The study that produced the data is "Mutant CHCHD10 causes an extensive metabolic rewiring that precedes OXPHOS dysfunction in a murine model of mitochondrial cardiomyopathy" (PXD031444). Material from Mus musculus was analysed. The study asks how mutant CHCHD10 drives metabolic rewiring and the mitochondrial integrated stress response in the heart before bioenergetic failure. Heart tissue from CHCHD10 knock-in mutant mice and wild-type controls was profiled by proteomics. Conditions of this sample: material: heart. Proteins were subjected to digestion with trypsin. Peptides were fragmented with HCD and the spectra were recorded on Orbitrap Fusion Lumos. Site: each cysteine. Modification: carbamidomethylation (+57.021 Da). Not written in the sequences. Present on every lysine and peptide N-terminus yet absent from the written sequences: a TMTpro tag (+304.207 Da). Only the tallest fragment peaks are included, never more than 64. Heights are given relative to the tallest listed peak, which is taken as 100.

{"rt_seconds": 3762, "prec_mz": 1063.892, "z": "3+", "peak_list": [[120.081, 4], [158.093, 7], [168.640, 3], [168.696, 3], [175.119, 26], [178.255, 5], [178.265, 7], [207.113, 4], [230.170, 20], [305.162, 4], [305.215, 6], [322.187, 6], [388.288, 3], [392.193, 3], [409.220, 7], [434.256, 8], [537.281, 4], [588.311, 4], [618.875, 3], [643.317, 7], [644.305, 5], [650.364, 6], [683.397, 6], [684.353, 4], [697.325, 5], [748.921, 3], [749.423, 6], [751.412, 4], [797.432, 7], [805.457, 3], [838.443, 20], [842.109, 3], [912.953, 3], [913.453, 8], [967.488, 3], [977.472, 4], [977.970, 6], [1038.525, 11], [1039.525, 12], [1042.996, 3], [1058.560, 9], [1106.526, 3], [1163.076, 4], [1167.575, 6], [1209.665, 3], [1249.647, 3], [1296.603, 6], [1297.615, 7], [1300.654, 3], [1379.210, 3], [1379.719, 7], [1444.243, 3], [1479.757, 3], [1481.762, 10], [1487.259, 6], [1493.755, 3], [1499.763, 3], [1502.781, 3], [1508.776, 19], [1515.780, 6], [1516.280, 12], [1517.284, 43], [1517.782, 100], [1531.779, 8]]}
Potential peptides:
1. EKLQEEMLQREEAESTLQSFR, 99%
Molecular formula: C124[13C]14H227N33[15N]4O46S | Monoisotopic mass: 3188.6633 Da | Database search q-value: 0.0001 | From protein: Vimentin (Vim, P20152) | Organism: Mus musculus | Observed mass: 3188.654 Da | Order taken from the database: K2-E5, Q9-R10
Peak identities: {"imm(F)": 120.081, "y1-NH3": 158.093, "y1": 175.119, "y2-NH3": 305.162, "tag ion": 305.215, "y2": 322.187, "y3-NH3": 392.193, "y3": 409.220, "b1": 434.256, "y4": 537.281, "b5^2": 618.875, "y5": 650.364, "b6^2": 683.397, "b7^2": 748.921, "y6": 751.412, "b8^2": 805.457, "y7": 838.443, "y15^2": 912.953, "y8": 967.488, "y16^2": 977.472, "y16^2 13C": 977.970, "y9": 1038.525, "y9 13C": 1039.525, "y10": 1167.575, "y11": 1296.603, "y11 13C": 1297.615, "b20-NH3^2": 1499.763}